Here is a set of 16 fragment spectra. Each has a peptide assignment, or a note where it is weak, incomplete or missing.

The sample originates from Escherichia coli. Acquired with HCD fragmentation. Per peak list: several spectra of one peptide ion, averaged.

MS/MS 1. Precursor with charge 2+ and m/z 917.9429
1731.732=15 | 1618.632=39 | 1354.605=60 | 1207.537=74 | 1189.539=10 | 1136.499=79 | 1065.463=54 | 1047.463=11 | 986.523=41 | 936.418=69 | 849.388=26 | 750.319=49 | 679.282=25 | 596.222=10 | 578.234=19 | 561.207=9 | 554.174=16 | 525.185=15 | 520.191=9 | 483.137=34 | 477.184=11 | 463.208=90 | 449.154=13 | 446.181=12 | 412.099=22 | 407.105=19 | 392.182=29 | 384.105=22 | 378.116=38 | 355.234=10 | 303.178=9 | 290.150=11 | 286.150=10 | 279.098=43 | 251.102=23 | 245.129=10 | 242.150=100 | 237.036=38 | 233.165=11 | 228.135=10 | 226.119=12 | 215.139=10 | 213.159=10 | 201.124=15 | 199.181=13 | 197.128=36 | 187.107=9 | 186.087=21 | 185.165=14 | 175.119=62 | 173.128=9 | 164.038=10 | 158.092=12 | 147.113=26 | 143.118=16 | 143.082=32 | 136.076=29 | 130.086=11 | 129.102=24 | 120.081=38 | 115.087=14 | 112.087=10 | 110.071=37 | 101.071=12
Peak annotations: 175.119 = y1; 303.178 = y2; 463.208 = y3; 578.234 = y4; 679.282 = y5; 750.319 = y6; 849.388 = y7; 936.418 = y8; 1065.463 = y9; 1136.499 = y10; 1207.537 = y11; 143.082 = b2; 242.150 = b3; 355.234 = b4; 158.092 = y1-17; 286.150 = y2-17; 446.181 = y3-17; 561.207 = y4-17; 115.087 = a2; 185.165 = internal VL-28; 187.107 = internal SV; 213.159 = internal VL; 101.071 = imm. Q; 112.087 = imm. R-17
Call: AAVLC[+57.0215]LAAESVATDC[+57.0215]QR
Confidence in the match: 99%
Elemental formula: C74H127N23O27S2 | Theoretical neutral mass: 1833.8713 Da

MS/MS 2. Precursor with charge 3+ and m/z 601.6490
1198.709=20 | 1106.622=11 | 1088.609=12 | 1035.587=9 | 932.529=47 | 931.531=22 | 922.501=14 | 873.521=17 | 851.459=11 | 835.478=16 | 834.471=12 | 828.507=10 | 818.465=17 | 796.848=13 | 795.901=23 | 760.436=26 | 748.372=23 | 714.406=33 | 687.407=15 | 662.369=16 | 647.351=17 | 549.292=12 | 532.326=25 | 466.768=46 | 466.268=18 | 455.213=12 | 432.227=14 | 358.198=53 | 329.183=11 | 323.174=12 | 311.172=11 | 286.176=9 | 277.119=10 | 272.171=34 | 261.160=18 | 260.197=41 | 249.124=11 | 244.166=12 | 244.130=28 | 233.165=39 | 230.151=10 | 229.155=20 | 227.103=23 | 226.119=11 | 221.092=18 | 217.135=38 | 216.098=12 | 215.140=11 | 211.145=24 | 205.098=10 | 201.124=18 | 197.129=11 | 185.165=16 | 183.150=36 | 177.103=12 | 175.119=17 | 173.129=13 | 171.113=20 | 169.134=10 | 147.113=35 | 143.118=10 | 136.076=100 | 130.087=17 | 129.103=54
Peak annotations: 147.113 = y1; 260.197 = y2; 714.406 = y6; 851.459 = y7; 922.501 = y8; 1035.587 = y9; 1106.622 = y10; 221.092 = b2; 129.103 = y1-18; 130.087 = y1-17; 358.198 = y3-17; 1088.609 = y10-18; 455.213 = internal PEID; 136.076 = imm. Y
Call: YGFESLALAHPEIDIK
Confidence in the match: 99%
Elemental formula: C84H127N19O25 | Theoretical neutral mass: 1801.9251 Da

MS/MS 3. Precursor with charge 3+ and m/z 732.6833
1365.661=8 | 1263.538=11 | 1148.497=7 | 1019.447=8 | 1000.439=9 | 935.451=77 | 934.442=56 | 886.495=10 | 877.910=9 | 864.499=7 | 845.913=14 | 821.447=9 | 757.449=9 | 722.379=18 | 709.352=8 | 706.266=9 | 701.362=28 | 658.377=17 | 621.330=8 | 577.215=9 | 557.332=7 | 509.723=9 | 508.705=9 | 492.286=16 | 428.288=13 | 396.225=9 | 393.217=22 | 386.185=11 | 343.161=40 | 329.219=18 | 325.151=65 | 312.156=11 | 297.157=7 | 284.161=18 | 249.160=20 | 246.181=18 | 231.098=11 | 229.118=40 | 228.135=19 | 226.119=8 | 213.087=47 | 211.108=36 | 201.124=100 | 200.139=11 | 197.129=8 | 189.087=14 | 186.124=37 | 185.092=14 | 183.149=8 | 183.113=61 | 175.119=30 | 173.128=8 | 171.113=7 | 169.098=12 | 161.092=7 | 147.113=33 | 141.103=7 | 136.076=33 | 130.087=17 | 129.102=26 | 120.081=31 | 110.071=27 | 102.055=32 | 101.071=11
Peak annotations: 147.113 = y1; 246.181 = y2; 393.217 = y3; 492.286 = y4; 621.330 = y5; 722.379 = y6; 821.447 = y7; 877.910 = y16^2; 229.118 = b2; 343.161 = b3; 129.102 = y1-18; 130.087 = y1-17; 329.219 = y3-64; 428.288 = y4-64; 557.332 = y5-64; 658.377 = y6-64; 757.449 = y7-64; 886.495 = y8-64; 845.913 = y16-64^2; 211.108 = b2-18; 325.151 = b3-18; 1000.439 = b10-18; 102.055 = a1; 201.124 = a2; 228.135 = internal IGG; 577.215 = internal PD[+21.9819]IGGD
Call: EVNVPDIGGDEVEVTEVM[+15.9949]VK plus a sodium ion in place of a proton (+21.982 Da), site not determined
Confidence in the match: 99%

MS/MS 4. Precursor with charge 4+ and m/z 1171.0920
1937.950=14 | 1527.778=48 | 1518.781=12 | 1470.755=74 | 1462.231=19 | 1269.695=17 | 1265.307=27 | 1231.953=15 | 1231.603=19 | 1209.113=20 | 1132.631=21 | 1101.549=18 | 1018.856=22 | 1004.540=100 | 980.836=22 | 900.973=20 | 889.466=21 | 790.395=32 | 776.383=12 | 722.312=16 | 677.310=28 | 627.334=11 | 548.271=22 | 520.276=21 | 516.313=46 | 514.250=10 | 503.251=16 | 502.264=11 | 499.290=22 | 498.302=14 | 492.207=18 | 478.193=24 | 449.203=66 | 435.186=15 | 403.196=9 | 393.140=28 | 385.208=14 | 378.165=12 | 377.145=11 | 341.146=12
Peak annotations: 516.313 = y4; 1004.540 = y8; 1132.631 = y9; 1269.695 = y10; 900.973 = y15^2; 1470.755 = y26^2; 980.836 = y26^3; 449.203 = b4; 548.271 = b5; 677.310 = b6; 790.395 = b7; 889.466 = b8; 498.302 = y4-18; 499.290 = y4-17; 1462.231 = y26-17^2; 1518.781 = y27-17^2; 1937.950 = y34-17^2; 520.276 = a5; 341.146 = internal PNE; 377.145 = internal FND; 378.165 = internal DYV; 385.208 = internal GLDV; 393.140 = internal NDY; 478.193 = internal TFND; 492.207 = internal NDYV
Call: YGLDVELVTFNDYVLPNEALSKGDIDANAFQHKPYLDQQLK
Confidence in the match: 90%
Elemental formula: C213H322N52O67 | Theoretical neutral mass: 4680.3388 Da

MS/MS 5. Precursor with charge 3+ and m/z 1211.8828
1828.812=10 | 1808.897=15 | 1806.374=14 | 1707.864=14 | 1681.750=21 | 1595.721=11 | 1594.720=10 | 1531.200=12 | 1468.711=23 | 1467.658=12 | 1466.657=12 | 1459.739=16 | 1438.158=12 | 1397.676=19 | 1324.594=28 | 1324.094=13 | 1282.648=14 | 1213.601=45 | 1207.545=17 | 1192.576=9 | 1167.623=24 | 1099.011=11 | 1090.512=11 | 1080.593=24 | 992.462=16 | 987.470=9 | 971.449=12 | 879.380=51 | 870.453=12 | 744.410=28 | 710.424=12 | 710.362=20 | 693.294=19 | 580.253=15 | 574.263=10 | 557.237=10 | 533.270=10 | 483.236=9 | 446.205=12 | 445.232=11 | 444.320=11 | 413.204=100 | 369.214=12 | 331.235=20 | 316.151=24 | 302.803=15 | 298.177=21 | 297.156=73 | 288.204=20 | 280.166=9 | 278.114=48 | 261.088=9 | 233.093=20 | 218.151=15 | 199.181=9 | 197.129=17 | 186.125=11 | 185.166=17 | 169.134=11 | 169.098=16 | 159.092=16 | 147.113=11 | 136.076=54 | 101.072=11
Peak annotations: 147.113 = y1; 218.151 = y2; 331.235 = y3; 444.320 = y4; 710.424 = y6; 870.453 = y7; 1080.593 = y9; 1167.623 = y10; 1282.648 = y11; 1397.676 = y12; 1468.711 = y13; 1324.094 = y24^2; 1594.720 = y28^2; 278.114 = b2; 446.205 = b4; 574.263 = b5; 987.470 = b8; 261.088 = b2-17; 557.237 = b5-17; 280.166 = internal SPL-18; 297.156 = internal PAQ; 298.177 = internal SPL; 413.204 = internal DSPL; 483.236 = internal PAQW; 710.362 = internal PAQWNI; 101.072 = imm. Q; 136.076 = imm. Y; 159.092 = imm. W; 1324.594 = y24^2 isotope
Call: YNPAQWNIYAAQASDGDNWADDSPLC[+57.0215]HEILAK
Confidence in the match: 99%
Elemental formula: C160H229N43O53S | Theoretical neutral mass: 3632.6267 Da

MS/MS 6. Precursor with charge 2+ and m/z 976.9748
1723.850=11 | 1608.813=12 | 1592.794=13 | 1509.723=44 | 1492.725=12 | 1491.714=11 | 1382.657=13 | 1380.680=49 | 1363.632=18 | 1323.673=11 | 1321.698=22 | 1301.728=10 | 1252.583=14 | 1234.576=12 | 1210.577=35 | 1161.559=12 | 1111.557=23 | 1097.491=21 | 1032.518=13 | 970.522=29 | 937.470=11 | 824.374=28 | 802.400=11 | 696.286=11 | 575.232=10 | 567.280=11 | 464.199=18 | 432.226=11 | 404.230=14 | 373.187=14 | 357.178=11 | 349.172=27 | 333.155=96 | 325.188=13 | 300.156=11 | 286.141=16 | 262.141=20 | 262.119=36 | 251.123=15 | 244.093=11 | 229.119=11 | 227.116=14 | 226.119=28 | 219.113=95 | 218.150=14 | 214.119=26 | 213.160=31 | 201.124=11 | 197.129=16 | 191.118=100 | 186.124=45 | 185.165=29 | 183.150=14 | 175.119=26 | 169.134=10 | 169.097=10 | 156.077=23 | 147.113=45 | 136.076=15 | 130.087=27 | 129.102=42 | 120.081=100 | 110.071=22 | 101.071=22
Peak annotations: 147.113 = y1; 262.141 = y2; 349.172 = y3; 464.199 = y4; 802.400 = y7; 219.113 = b2; 333.155 = b3; 432.226 = b4; 129.102 = y1-18; 130.087 = y1-17; 575.232 = y5-17; 191.118 = a2; 404.230 = a4; 286.141 = internal VEG; 300.156 = internal EGI; 357.178 = internal IQD; 101.071 = imm. Q; 120.081 = imm. F
Call: AFNVEGIFC[+57.0215]LPIQDSDK
Confidence in the match: 99%
Elemental formula: C87H133N21O28S | Theoretical neutral mass: 1951.9350 Da

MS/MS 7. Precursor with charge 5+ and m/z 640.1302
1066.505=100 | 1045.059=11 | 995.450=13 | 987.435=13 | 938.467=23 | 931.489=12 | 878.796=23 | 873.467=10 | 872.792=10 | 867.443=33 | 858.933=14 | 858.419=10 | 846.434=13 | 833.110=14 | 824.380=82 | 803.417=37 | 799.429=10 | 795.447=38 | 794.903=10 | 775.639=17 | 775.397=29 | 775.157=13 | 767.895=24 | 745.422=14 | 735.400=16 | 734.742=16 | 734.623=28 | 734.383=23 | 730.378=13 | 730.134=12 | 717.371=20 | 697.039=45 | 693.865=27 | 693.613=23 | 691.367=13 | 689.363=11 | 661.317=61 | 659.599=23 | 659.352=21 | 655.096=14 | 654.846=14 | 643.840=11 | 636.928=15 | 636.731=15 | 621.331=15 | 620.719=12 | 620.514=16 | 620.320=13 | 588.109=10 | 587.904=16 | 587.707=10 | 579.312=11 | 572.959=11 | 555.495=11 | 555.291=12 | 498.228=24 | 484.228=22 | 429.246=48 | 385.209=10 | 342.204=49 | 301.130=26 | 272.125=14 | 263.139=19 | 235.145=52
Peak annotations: 579.312 = y9^2; 643.840 = y10^2; 717.371 = y11^2; 767.895 = y12^2; 803.417 = y13^2; 867.443 = y14^2; 931.489 = y15^2; 621.331 = y15^3; 1045.059 = y18^2; 697.039 = y18^3; 734.742 = y19^3; 799.429 = y21^3; 833.110 = y22^3; 878.796 = y23^3; 587.707 = y25^5; 620.320 = y26^5; 263.139 = b2; 995.450 = b8; 498.228 = b8^2; 794.903 = y13-17^2; 858.933 = y14-17^2; 235.145 = a2; 636.731 = parent-17^5; 429.246 = internal KQAT; 587.904 = y25^5 isotope; 588.109 = y25^5 2nd isotope; 620.514 = y26^5 isotope; 620.719 = y26^5 2nd isotope; 636.928 = parent-17^5 isotope
Call: VYYHHTGHIGGIKQATFEEMIARRPER
Confidence in the match: 99%
Elemental formula: C142H218N44O39S | Theoretical neutral mass: 3195.6149 Da

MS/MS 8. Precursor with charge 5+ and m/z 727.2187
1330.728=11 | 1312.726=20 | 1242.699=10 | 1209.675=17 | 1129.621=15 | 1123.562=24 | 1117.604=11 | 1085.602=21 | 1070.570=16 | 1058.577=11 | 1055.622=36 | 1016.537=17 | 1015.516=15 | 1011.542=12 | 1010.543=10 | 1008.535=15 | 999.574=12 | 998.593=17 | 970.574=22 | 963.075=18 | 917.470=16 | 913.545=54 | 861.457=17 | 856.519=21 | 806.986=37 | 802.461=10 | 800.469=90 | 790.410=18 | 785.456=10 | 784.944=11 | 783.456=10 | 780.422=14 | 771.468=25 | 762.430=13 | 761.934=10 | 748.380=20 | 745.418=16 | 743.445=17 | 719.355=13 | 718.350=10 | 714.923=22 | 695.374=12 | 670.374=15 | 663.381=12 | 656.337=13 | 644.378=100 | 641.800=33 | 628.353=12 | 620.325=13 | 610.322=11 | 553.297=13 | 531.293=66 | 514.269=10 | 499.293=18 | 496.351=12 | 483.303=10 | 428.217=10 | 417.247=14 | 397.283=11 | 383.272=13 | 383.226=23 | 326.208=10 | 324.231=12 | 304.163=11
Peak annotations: 304.163 = y2; 417.247 = y3; 531.293 = y4; 644.378 = y5; 743.445 = y6; 800.469 = y7; 913.545 = y8; 970.574 = y9; 1085.602 = y10; 1312.726 = y12; 761.934 = y14^2; 383.272 = b4; 496.351 = b5; 714.923 = b14^2; 771.468 = b15^2; 806.986 = b16^2; 856.519 = b17^2; 963.075 = b20^2; 998.593 = b21^2; 1055.622 = b22^2; 514.269 = y4-17; 397.283 = internal VALL; 553.297 = internal PINLD; 610.322 = internal PINLDG; 762.430 = y14^2 isotope
Call: VVALLGGKTPHIQNLAVGGVANPINLDGLGVLNLER
Confidence in the match: 99%
Elemental formula: C162H275N47O47 | Theoretical neutral mass: 3631.0573 Da

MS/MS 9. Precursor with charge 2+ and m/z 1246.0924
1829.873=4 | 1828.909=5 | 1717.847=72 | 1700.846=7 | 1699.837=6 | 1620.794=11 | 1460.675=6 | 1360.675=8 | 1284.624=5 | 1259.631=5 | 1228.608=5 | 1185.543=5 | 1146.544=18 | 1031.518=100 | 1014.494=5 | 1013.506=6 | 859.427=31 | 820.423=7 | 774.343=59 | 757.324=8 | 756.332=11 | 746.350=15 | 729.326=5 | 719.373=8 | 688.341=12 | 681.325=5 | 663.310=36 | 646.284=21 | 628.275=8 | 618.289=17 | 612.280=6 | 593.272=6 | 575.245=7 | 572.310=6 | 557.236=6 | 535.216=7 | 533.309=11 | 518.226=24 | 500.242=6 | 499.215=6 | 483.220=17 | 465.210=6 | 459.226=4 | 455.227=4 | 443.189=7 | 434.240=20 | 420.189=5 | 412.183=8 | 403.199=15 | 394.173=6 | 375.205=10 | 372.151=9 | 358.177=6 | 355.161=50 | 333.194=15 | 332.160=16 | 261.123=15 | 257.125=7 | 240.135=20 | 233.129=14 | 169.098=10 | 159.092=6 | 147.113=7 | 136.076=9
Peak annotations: 147.113 = y1; 333.194 = y2; 434.240 = y3; 533.309 = y4; 719.373 = y6; 820.423 = y7; 1031.518 = y9; 1146.544 = y10; 1259.631 = y11; 1360.675 = y12; 1620.794 = y14; 1717.847 = y15; 859.427 = y15^2; 261.123 = b2; 332.160 = b3; 403.199 = b4; 518.226 = b5; 575.245 = b6; 646.284 = b7; 774.343 = b8; 1460.675 = b14; 1013.506 = y9-18; 1014.494 = y9-17; 1699.837 = y15-18; 557.236 = b6-18; 628.275 = b7-18; 756.332 = b8-18; 757.324 = b8-17; 233.129 = a2; 375.205 = a4; 618.289 = a7; 746.350 = a8; 169.098 = internal PA; 240.135 = internal PAA; 257.125 = internal GAQ; 355.161 = internal PAAD; 358.177 = internal PPY; 372.151 = internal DGAQ; 412.183 = internal PAADG; 459.226 = internal PPYT; 483.220 = internal PAADGA; 499.215 = internal PNTGE; 572.310 = internal PPYTI; 136.076 = imm. Y; 159.092 = imm. W; 1700.846 = y15-18 isotope
Call: YPAADGAQPPYTIDPNTGEVTWK
Confidence in the match: 99%
Elemental formula: C113H163N27O37 | Theoretical neutral mass: 2490.1703 Da

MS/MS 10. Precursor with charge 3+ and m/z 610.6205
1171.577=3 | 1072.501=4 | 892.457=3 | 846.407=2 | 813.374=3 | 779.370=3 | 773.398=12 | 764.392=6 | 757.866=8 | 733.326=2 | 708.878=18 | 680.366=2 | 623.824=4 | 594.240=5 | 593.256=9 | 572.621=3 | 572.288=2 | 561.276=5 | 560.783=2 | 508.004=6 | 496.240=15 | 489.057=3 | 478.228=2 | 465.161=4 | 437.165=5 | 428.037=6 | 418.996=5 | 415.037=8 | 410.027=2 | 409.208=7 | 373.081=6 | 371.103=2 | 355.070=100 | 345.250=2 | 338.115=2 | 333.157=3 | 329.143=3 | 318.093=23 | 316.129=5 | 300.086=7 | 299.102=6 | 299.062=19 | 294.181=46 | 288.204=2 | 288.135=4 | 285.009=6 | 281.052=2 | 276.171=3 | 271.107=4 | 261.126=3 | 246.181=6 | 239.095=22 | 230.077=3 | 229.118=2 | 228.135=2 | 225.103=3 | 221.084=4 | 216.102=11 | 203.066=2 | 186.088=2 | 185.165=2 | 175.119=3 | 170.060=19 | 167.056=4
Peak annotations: 246.181 = y2; 345.250 = y3; 757.866 = y13^2; 316.129 = b2; 572.288 = y5-17; 892.457 = y8-98; 623.824 = y11-98^2; 680.366 = y12-98^2; 708.878 = y13-98^2; 773.398 = y14-98^2; 813.374 = y14-18^2; 1072.501 = b9-98; 288.135 = a2
Call: WEGITRPYS[+79.9663]AEDVVK
Confidence in the match: 90%
Also possible: WEGIT[+79.9663]RPYSAEDVVK, 10%
Elemental formula: C79H121N20O28P | Theoretical neutral mass: 1828.8397 Da

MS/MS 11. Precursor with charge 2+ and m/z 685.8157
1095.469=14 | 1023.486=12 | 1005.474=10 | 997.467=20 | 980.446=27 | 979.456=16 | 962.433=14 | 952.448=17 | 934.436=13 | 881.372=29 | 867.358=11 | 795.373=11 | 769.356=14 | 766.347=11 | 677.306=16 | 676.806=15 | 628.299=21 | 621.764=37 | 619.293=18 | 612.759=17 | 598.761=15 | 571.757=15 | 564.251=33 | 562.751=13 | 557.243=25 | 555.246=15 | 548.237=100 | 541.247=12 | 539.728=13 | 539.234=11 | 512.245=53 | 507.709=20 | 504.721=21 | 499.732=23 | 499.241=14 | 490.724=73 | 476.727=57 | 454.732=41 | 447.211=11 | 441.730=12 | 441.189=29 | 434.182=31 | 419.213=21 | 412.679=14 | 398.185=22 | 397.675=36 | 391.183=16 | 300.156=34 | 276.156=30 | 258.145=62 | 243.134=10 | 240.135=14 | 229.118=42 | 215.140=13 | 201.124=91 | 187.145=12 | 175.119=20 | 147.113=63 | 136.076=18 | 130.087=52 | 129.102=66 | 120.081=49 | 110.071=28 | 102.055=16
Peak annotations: 147.113 = y1; 276.156 = y2; 391.183 = y3; 571.757 = y10^2; 628.299 = y11^2; 229.118 = b2; 300.156 = b3; 447.211 = b4; 881.372 = b8; 980.446 = b9; 1095.469 = b10; 129.102 = y1-18; 130.087 = y1-17; 258.145 = y2-18; 562.751 = y10-18^2; 619.293 = y11-18^2; 962.433 = b9-18; 201.124 = a2; 952.448 = a9; 676.806 = parent-18^2; 677.306 = parent-17^2; 102.055 = imm. E; 120.081 = imm. F
Call: DIAFLPEGVDEK with a potassium ion in place of a proton (+37.956 Da) (unlocalised)
Confidence in the match: 99%

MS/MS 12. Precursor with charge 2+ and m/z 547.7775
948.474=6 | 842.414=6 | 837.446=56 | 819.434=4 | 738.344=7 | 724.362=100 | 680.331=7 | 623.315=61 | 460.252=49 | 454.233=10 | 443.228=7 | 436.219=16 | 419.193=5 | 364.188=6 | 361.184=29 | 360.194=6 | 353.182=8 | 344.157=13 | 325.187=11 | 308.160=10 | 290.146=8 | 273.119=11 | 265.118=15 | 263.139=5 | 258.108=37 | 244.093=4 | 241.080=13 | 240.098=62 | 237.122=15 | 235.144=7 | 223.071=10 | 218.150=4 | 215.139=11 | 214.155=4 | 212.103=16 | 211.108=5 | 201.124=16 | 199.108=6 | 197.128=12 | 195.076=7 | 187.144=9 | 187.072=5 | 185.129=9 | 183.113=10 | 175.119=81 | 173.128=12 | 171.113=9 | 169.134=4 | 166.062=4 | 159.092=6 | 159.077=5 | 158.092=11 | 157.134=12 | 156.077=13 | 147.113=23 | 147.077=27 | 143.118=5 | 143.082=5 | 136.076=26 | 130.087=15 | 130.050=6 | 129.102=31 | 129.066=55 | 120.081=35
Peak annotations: 175.119 = y1; 290.146 = y2; 361.184 = y3; 460.252 = y4; 623.315 = y5; 724.362 = y6; 837.446 = y7; 258.108 = b2; 158.092 = y1-17; 273.119 = y2-17; 344.157 = y3-17; 443.228 = y4-17; 819.434 = y7-18; 948.474 = y8-17; 240.098 = b2-18; 241.080 = b2-17; 353.182 = b3-18; 454.233 = b4-18; 143.118 = internal VA-28; 159.077 = internal AD-28; 171.113 = internal VA; 187.072 = internal AD; 187.144 = internal IT-28; 197.128 = internal IT-18; 215.139 = internal IT; 235.144 = internal YV-28; 237.122 = internal TY-28; 263.139 = internal YV; 265.118 = internal TY; 364.188 = internal TYV; 136.076 = imm. Y
Call: EQITYVADR
Confidence in the match: 99%
Elemental formula: C47H75N13O17 | Theoretical neutral mass: 1093.5404 Da

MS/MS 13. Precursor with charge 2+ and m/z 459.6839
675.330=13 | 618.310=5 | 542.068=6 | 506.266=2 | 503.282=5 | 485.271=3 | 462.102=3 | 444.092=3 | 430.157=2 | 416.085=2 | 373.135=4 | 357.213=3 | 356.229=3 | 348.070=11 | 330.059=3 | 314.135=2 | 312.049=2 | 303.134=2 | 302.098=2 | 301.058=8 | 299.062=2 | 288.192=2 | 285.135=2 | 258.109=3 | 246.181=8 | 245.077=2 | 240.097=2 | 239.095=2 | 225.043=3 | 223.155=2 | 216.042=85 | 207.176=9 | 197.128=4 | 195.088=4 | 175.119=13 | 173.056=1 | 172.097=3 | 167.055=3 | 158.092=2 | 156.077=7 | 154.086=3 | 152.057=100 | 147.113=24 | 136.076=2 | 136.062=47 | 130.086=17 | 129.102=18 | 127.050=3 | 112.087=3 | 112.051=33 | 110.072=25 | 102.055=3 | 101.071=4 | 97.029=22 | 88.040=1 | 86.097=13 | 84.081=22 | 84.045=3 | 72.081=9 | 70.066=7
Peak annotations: 147.113 = y1; 246.181 = y2; 503.282 = y4; 618.310 = y5; 675.330 = y6; 301.058 = b2; 416.085 = b3; 129.102 = y1-18; 130.086 = y1-17; 356.229 = y3-18; 357.213 = y3-17; 485.271 = y4-18; 216.042 = a1; 302.098 = internal GDE; 373.135 = internal DEQ; 430.157 = internal GDEQ; 72.081 = imm. V; 84.045 = imm. E-18; 84.081 = imm. K-17; 88.040 = imm. D; 101.071 = imm. Q; 102.055 = imm. E; 136.076 = imm. Y
Call: Y[+79.9663]GDEQVK
Confidence in the match: 99%
Elemental formula: C36H56N9O17P | Theoretical neutral mass: 917.3532 Da

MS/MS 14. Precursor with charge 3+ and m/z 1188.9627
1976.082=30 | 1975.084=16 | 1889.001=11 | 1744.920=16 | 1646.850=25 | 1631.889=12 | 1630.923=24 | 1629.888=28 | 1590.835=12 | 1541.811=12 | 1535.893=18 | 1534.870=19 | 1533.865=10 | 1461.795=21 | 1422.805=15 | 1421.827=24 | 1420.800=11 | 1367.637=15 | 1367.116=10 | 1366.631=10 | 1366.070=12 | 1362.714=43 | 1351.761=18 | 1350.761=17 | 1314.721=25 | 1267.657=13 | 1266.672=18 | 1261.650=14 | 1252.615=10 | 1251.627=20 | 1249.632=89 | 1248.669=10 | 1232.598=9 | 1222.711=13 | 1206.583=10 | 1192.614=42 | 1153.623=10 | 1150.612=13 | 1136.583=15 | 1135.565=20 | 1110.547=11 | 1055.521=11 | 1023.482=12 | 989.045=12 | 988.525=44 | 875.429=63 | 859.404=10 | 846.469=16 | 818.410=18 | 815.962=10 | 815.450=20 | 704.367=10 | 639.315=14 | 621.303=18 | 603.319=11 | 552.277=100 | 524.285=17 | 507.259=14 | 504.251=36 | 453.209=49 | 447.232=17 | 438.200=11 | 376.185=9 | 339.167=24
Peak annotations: 846.469 = y7; 1314.721 = y12; 1461.795 = y13; 1629.888 = y15; 815.450 = y15^2; 1744.920 = y16; 1153.623 = b12; 1266.672 = b13; 1135.565 = b12-18; 1136.583 = b12-17; 1248.669 = b13-18; 1249.632 = b13-17; 815.962 = y15^2 isotope; 1267.657 = b13 isotope
Call: WLAINPGTAAGTLPGEATVDPAFGLNAIWIESALK
Confidence in the match: 60%

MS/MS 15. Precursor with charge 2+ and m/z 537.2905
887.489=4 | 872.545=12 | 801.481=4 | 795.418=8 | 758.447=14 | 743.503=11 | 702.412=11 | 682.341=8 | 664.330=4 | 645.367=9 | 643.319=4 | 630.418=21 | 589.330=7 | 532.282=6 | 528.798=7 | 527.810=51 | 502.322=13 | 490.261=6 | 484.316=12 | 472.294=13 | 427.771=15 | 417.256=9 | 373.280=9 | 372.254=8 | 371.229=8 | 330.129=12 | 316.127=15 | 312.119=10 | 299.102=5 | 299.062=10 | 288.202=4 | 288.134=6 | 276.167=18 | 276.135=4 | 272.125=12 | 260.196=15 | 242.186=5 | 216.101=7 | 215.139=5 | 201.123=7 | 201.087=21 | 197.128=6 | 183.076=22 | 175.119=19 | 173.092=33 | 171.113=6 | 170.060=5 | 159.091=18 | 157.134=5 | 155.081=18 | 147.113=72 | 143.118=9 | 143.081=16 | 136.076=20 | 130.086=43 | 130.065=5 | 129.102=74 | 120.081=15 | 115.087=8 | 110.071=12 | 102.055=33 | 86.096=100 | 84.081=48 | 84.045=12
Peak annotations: 175.119 = y1; 417.256 = y4; 532.282 = y5; 645.367 = y6; 758.447 = y7; 887.489 = y8; 316.127 = b2; 288.134 = a2; 84.045 = imm. E-18; 84.081 = imm. K-17; 86.096 = imm. L/I; 102.055 = imm. E; 159.091 = imm. W
Call: WEILDGGKR
Confidence in the match: 99%
Elemental formula: C48H76N14O14 | Theoretical neutral mass: 1072.5665 Da

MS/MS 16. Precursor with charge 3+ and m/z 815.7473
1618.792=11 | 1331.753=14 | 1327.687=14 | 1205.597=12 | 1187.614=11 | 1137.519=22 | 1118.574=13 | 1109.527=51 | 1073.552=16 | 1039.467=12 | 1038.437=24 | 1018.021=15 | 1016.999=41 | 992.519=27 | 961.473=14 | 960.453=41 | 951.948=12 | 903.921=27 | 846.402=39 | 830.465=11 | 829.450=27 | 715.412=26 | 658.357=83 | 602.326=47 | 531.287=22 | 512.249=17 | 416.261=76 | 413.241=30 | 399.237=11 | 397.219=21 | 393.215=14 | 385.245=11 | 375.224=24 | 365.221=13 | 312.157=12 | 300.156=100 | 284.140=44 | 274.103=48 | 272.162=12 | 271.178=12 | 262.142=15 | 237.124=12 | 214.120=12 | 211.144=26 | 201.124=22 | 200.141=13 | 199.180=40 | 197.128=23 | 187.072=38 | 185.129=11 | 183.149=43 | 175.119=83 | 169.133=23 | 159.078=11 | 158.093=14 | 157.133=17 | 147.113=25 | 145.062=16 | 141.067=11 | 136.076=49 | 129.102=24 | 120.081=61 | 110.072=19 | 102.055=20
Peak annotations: 175.119 = y1; 416.261 = y3; 531.287 = y4; 602.326 = y5; 715.412 = y6; 829.450 = y7; 992.519 = y8; 1327.687 = y11; 846.402 = y14^2; 903.921 = y15^2; 960.453 = y16^2; 1016.999 = y17^2; 1073.552 = y18^2; 1187.614 = y20^2; 187.072 = b2; 300.156 = b3; 413.241 = b4; 1118.574 = b10; 1205.597 = b11; 158.093 = y1-17; 271.178 = y2-17; 399.237 = y3-17; 951.948 = y16-17^2; 159.078 = a2; 272.162 = a3; 385.245 = a4; 157.133 = internal LA-28; 185.129 = internal LA; 120.081 = imm. F; 136.076 = imm. Y; 830.465 = y7 isotope
Call: ADILLLDNIDSFTYNLADQLR + a sodium ion in place of a proton (+21.982 Da) (site open)
Confidence in the match: 99%